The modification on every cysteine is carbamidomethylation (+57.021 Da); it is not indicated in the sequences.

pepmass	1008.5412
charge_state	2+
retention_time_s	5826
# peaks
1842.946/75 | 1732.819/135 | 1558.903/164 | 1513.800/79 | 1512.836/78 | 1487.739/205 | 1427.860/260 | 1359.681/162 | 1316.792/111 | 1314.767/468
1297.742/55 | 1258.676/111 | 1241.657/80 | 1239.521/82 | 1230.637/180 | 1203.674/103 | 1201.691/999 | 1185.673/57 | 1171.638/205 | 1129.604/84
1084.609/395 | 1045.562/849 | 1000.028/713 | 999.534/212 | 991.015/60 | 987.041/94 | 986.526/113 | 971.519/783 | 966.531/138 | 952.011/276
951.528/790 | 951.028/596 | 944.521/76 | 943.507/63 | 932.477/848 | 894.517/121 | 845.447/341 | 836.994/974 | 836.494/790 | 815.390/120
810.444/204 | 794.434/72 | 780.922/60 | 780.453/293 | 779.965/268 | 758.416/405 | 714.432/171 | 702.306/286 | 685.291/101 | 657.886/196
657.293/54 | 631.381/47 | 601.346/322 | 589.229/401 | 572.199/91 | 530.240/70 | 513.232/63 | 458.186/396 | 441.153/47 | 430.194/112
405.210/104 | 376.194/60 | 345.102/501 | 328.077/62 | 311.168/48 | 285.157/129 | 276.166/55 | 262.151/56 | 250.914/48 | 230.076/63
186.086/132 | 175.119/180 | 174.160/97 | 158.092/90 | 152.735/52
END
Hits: {"DNDIMLIKLASP[Oxidation]VTLNSR": 0.99}
PTMs: oxidation on P12
Elemental formula: C86H150N24O29S
Precursor error: -2.1 ppm
Intensity explained: 53%
Backbone bonds with an ion: 10 of 17
Explained peaks: y1-NH3 = 158.092; y1 = 175.119; b2 = 230.076; y2 = 262.151; b3-NH3 = 328.077; b3 = 345.102; y3 = 376.194; a4 = 430.194; b4-NH3 = 441.153; b4 = 458.186; b5-NH3 = 572.199; b5 = 589.229; y11 2+ = 601.346; y12 2+ = 657.886; b6-NH3 = 685.291; b6 = 702.306; y13 2+ = 714.432; b7 = 815.390; y15 2+ = 836.494; y15 2+ 13C = 836.994; y17 2+ = 951.028; y17 2+ 13C = 951.528; parent-H2O 2+ = 999.534; parent-NH3 2+ = 1000.028; y11 = 1201.691; y12-NH3 = 1297.742; y12 = 1314.767; y13 = 1427.860; y14 = 1558.903

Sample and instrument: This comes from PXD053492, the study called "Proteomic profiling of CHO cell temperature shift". Taxonomy: Cricetulus griseus. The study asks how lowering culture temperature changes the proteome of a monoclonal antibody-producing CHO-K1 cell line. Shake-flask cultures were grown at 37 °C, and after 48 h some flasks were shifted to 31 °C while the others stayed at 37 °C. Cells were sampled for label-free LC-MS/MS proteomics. Recorded for this sample: strain: CHO-K1 (monoclonal antibody producing); material: cells; medium: SFM-II; treatment: 37 °C (no shift). Enzymatic digestion was performed using trypsin. Acquired on Orbitrap Eclipse with HCD.